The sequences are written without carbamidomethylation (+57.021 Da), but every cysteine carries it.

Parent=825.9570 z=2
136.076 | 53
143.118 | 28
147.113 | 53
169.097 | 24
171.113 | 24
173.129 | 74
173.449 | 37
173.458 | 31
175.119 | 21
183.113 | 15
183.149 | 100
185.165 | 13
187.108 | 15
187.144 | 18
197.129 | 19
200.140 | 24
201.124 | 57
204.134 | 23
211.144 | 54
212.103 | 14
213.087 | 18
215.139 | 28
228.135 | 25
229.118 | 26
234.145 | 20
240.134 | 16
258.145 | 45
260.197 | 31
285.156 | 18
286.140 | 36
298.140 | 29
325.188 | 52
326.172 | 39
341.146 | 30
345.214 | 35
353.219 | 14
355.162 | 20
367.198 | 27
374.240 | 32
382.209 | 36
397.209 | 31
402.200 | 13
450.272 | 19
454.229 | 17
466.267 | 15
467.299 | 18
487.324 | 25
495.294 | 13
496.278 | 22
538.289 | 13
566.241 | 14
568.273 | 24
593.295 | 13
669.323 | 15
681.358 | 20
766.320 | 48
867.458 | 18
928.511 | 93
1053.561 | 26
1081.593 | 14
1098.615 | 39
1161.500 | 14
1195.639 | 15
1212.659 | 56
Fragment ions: {"y1": 147.113, "a2": 201.124, "b2": 229.118, "y2": 260.197, "int. LNG": 285.156, "int. PLN": 325.188, "b3": 326.172, "int. PNE": 341.146, "y3": 374.240, "int. PLNG": 382.209, "int. PNEL": 454.229, "y4": 487.324, "int. PLNGI": 495.294, "int. PNELN": 568.273, "b6-17": 593.295, "int. PNELNI": 681.358, "y8": 928.511, "y10-17": 1081.593, "y10": 1098.615, "y11-17": 1195.639, "y11": 1212.659}
Rank 1: LDPLNGITPNELNIK - 0.99
Modifications: none
Calculated mass: 1649.8988 Da
Precursor error: +0.4 ppm
Backbone bonds with an ion: 9 of 14
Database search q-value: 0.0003
Protein match: Recombination protein RecR (recR, Q8RG96)
Protein positions: 110-124
Organism: Fusobacterium nucleatum
Precursor neutral mass: 1649.899 Da
Residues whose order the peaks leave open: L1-D2, G6-I7, T8-E11
Apparently also in the isolation window: MYRDAEPTQSVLTITSNVVYGK, 3+, precursor 824.75. Ions: y2 204.134, y3 367.198, y4 466.267, b4 566.241, b6 766.320, y8 867.458

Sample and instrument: Species sampled: Fusobacterium nucleatum subsp. nucleatum ATCC 23726. The sample: strain: ATCC 23726; material: cells; genome: NZ_CP028109.1. The protein sample was treated with trypsin for digestion. Peptides were fragmented with HCD and the spectra were recorded on Orbitrap Fusion.